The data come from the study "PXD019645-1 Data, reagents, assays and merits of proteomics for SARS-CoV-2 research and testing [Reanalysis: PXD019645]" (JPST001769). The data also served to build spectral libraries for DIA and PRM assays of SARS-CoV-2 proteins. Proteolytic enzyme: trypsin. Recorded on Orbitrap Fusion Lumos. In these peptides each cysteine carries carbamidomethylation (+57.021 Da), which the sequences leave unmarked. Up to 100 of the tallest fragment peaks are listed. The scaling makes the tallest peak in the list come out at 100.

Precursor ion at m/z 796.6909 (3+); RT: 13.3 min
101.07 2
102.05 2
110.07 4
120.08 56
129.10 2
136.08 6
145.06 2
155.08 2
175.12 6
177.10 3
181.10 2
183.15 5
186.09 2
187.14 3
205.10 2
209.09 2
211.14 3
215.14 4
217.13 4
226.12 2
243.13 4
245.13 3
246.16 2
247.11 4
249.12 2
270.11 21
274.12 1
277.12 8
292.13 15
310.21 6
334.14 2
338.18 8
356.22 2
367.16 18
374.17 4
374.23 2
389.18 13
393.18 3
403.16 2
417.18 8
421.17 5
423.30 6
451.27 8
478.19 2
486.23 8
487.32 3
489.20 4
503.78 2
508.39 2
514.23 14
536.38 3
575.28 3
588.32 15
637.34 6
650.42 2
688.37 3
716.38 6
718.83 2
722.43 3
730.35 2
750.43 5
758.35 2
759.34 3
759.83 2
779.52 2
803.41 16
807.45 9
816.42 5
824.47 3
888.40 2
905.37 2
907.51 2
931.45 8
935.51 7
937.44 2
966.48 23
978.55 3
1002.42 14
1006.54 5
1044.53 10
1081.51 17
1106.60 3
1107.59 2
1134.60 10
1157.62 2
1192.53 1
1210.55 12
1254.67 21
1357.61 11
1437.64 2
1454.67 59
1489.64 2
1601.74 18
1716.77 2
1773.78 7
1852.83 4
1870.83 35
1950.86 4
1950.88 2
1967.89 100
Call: SGFEPPGDFPFEDYSQHIYR (0.99)
Molecular formula: C111H146N26O34
Monoisotopic mass: 2387.0495 Da
Intensity explained: 71%
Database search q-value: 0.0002
Order taken from the database: S1-G2
Matched peaks:
ion	m/z
y16	1967.89
y11	1454.67
imm F	120.08
y15	1870.83
y7	966.48
internal PGD	270.11
y12	1601.74
internal PPGD	367.16
y8	1081.51
y6	803.41
y4	588.32
b3	292.13
internal PPGDF	514.23
y9	1210.55
y10	1357.61
internal FE	277.12
internal PGDF	417.18
y2	338.18
y3	451.27
y14	1773.78
y5	716.38
imm Y	136.08
y1	175.12
b4	421.17
internal FEP	374.17
y15-H2O	1852.83
imm H	110.07
internal PFED	489.20
y16-NH3	1950.86
internal FP-CO	217.13
internal FP	245.13
a4	393.18
internal GF-CO	177.10
imm Q	101.07
internal PG	155.08
y11-NH3	1437.64
y13	1716.77
internal FE-CO	249.12
internal GFE	334.14
y11-H2O²⁺	718.83
b2	145.06
b4-H2O	403.16
internal GF	205.10
imm E	102.05
y9-H2O	1192.53